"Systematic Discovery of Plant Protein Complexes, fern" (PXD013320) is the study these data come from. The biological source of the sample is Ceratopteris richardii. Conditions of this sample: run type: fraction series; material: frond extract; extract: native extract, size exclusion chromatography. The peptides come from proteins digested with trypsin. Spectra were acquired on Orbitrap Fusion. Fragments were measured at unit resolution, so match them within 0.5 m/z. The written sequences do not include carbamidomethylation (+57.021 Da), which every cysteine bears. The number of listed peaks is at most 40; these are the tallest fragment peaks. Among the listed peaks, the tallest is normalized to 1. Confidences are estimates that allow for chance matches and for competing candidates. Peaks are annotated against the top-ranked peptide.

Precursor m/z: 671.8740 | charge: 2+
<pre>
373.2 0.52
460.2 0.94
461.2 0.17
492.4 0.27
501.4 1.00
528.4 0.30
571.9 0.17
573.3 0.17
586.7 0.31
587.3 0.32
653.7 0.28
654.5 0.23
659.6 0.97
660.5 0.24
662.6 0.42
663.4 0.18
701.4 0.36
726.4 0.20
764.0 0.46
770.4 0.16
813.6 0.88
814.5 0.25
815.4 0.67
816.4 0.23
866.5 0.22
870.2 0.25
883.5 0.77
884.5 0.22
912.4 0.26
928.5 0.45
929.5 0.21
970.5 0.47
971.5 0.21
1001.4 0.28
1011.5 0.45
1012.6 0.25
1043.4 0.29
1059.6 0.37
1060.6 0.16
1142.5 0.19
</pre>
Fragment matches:
373.2: y3 +PEK
460.2: y4 +S
573.3: y5 +L
701.4: y7 +GA
815.4: y8 +N
928.5: y9 +I
1059.6: y10 +M
528.4: b5
770.4: b8 +NGA
883.5: b9 +L
970.5: b10 +S
866.5: b9-NH3
662.6: precursor-H2O^2
461.2: y4 isotope
816.4: y8 isotope
884.5: b9 isotope
929.5: y9 isotope
971.5: b10 isotope
1060.6: y10 isotope
Sequence: GILMINGALSPEK
Assignment confidence: 99%
Modifications: none
Molecular formula: C59H103N15O18S
Precursor error: +0.6 ppm
Share of listed intensity explained: 48%
Backbone bonds with an ion: 7 of 12
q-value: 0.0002